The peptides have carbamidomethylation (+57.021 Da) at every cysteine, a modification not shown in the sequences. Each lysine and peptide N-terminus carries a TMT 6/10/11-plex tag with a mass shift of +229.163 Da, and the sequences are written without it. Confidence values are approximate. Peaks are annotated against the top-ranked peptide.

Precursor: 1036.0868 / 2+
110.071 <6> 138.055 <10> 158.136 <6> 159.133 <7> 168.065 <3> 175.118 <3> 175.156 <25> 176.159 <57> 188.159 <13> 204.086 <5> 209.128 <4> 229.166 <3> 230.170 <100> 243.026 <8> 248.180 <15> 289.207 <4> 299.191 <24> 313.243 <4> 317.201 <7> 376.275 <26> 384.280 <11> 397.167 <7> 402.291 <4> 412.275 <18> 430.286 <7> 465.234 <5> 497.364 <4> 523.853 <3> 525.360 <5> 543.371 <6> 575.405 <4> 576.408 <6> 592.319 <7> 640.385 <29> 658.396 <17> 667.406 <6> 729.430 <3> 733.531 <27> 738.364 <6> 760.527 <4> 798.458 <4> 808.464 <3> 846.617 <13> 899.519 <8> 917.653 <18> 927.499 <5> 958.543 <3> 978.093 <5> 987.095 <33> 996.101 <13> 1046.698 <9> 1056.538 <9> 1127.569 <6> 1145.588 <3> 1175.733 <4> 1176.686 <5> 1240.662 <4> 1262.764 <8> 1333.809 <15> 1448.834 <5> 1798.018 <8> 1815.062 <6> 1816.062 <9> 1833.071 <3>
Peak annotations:
cleaved tag 230.170
y1 376.275
b1 397.167
b2-H3PO4 412.275
b3-H3PO4 525.360
b4-H3PO4 640.385
y8-H2O++ 658.396
y8++ 667.406
y2 733.531
b4 738.364
b6-H3PO4 798.458
y3 846.617
y4 917.653
b7-H3PO4 927.499
prec-H3PO4++ 987.095
y5 1046.698
b8-H3PO4 1056.538
b9-H3PO4 1127.569
y6 1175.733
b10-H3PO4 1240.662
y7 1262.764
y8 1333.809
y9 1448.834
Interpretation: S(+79.97)LLDASEEAIKK (firm)
Molecular formula: C80[13C]12H159N17[15N]3O30P; Monoisotopic mass: 2070.1582 Da; Mass error: +0.4 ppm; Backbone bonds with an ion: 10 of 11; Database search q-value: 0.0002; Source protein: Vinculin (VCL, P18206); Position in protein: 721-732; Observed mass: 2070.159 Da; Stretches of unproven order: none

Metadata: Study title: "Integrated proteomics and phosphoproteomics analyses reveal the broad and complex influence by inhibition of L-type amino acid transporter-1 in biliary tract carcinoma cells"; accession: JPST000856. Sample from Homo sapiens. Proteolysis: trypsin. Instrument | Q Exactive.